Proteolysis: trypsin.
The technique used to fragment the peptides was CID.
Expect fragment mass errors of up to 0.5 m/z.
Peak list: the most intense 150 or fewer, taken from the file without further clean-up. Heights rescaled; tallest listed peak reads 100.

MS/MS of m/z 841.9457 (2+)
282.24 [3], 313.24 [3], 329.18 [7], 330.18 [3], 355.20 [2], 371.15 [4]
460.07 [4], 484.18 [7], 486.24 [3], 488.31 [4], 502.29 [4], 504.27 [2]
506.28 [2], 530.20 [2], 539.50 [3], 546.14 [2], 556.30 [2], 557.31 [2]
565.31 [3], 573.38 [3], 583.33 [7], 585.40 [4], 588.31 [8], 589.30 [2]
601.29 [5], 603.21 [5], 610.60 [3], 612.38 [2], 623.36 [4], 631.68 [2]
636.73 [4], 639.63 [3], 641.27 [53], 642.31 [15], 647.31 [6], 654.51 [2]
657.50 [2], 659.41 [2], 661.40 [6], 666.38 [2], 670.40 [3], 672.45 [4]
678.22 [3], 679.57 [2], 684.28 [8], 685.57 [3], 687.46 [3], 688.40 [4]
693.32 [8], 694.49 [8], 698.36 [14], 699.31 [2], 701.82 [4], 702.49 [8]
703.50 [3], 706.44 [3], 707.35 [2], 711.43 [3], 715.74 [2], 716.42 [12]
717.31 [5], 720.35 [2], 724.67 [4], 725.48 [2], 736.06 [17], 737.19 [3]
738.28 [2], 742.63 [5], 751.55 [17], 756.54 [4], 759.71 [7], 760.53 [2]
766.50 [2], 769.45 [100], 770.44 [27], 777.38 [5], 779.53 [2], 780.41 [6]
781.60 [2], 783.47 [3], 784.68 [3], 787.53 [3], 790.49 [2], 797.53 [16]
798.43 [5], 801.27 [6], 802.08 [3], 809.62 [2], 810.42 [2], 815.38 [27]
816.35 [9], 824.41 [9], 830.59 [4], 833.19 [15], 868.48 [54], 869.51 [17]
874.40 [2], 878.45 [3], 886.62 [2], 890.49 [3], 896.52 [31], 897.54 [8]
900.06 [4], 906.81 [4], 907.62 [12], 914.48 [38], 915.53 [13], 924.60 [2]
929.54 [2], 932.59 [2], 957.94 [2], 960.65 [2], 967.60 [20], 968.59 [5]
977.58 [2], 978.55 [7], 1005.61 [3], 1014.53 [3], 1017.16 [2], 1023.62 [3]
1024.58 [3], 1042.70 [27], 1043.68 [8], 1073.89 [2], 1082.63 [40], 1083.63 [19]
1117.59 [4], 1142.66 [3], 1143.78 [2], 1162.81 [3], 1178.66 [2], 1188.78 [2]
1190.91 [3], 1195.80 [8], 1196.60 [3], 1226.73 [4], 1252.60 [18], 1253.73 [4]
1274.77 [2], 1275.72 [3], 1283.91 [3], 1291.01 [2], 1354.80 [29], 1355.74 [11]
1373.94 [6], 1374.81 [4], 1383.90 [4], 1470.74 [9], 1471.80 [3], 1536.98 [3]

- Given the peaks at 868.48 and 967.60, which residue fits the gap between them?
  The spacing comes out at 99.12. That corresponds to valine (V), residue mass 99.07.

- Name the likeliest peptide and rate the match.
  1) LVSMGLDVVKPSGAFY | almost certain, 99%

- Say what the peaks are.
  329.18	y(2)
641.27	y(6)
769.45	y(7)
868.48	y(8)
967.60	y(9)
1082.63	y(10)
1252.60	y(12)
1470.74	y(14)
736.06	y(14)^2
488.31	b(5)
716.42	b(7)
815.38	b(8)
914.48	b(9)
1042.70	b(10)
1226.73	b(12)
1354.80	b(14)
623.36	y(6)-H2O
1178.66	y(11)-NH3
282.24	b(3)-H2O
583.33	b(6)-H2O
698.36	b(7)-H2O
797.53	b(8)-H2O
896.52	b(9)-H2O
573.38	a(6)
688.40	a(7)
751.55	b(15)^2 or y(7)-H2O
833.19	p-H2O^2
642.31	y(6)+i
699.31	b(7)-H2O+i
717.31	b(7)+i
770.44	y(7)+i
798.43	b(8)-H2O+i
816.35	b(8)+i
869.51	y(8)+i
897.54	b(9)-H2O+i
915.53	b(9)+i
968.59	y(9)+i
1043.68	b(10)+i
1083.63	y(10)+i
1253.73	y(12)+i
1355.74	b(14)+i
1471.80	y(14)+i